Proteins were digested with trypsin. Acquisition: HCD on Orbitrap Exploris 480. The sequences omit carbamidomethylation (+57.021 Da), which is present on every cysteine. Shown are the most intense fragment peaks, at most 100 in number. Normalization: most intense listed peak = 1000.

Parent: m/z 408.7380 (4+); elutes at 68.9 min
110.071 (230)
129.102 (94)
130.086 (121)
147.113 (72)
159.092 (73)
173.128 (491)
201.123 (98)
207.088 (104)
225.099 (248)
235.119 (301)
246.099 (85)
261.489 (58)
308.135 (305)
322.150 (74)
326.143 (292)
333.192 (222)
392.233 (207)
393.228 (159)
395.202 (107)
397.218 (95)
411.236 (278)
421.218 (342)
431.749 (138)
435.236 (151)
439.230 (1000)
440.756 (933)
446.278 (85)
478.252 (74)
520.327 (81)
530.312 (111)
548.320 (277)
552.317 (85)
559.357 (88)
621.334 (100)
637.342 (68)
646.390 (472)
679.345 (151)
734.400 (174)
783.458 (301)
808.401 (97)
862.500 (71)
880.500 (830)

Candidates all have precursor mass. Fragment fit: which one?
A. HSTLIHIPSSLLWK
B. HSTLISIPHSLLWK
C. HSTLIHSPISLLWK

Choice B, HSTLISIPHSLLWK.

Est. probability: 99%
Identified fragments: 439.230 = b4; 440.756 = y7 2+; 880.500 = y7; 173.128 = int. IS-CO; 646.390 = y5; 421.218 = b4-H2O; 308.135 = b3-H2O; 783.458 = y6; 235.119 = int. PH; 326.143 = b3; 411.236 = a4; 548.320 = int. PHSLL; 225.099 = b2; 110.071 = immonium H; 333.192 = y2; 392.233 = y6 2+; 734.400 = b13-H2O 2+; 435.236 = int. SIPH; 431.749 = y7-H2O 2+; 130.086 = y1-NH3; 207.088 = b2-H2O; 621.334 = b6-H2O; 201.123 = int. IS; 129.102 = y1-H2O; 559.357 = y4; 552.317 = b5; 446.278 = y3; 322.150 = int. PHS; 159.092 = immonium W; 147.113 = y1; 862.500 = y7-H2O